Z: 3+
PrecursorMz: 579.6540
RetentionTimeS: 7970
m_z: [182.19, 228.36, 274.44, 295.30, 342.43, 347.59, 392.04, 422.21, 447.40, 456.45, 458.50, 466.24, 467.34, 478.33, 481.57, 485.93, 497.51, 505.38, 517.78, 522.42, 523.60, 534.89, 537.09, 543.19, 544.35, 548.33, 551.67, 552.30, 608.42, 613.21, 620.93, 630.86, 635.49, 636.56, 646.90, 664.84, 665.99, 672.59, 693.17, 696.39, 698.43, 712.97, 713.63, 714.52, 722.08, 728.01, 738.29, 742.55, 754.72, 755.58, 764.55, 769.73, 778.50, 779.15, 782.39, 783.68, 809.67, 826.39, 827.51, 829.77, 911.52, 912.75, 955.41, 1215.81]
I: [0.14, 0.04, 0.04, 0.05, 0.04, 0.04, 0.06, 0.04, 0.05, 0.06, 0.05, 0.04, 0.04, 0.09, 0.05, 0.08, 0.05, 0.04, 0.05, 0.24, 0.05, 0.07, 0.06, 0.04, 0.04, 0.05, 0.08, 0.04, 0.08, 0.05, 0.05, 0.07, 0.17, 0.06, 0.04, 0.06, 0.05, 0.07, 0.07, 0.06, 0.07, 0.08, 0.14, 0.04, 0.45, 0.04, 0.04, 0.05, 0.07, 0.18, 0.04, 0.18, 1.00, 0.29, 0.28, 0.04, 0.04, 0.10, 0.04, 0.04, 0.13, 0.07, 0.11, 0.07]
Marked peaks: {"y1": 182.19, "y2": 295.30, "y4": 522.42, "y5": 635.49, "y6": 782.39, "y7": 911.52, "y11^2+": 698.43, "b3": 342.43, "b7": 826.39, "b8": 955.41, "b8^2+": 478.33, "b10": 1215.81, "b10^2+": 608.42, "b11^2+": 672.59, "b12^2+": 722.08, "b13^2+": 778.50, "y4-17": 505.38, "y6-18": 764.55, "b6-17": 696.39, "b12-18^2+": 712.97, "b13-18^2+": 769.73, "y4 isotope": 523.60, "y5 isotope": 636.56, "b7 isotope": 827.51}
Interpretation: DLLNQEIEFLKVLY [99%]
Modifications: none
Calculated monoisotopic mass: 1735.9396 Da
Precursor error: +0.3 ppm
Backbone bonds with an ion: 8 of 13
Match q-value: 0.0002
Precursor neutral mass: 1735.940 Da
Residues whose order the peaks leave open: D1-L3, N4-I7

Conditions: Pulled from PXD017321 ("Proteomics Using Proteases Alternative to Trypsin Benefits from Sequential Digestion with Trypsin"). The analysed material came from Schizosaccharomyces pombe OY26. Sample conditions: strain: oy26; material: whole cell lysate; extract: in-gel digest with AspN. The proteins underwent Asp-N digestion. Which instrument and fragmentation? LTQ Orbitrap Elite and CID. The fragment scans are low resolution (about ±0.5 m/z).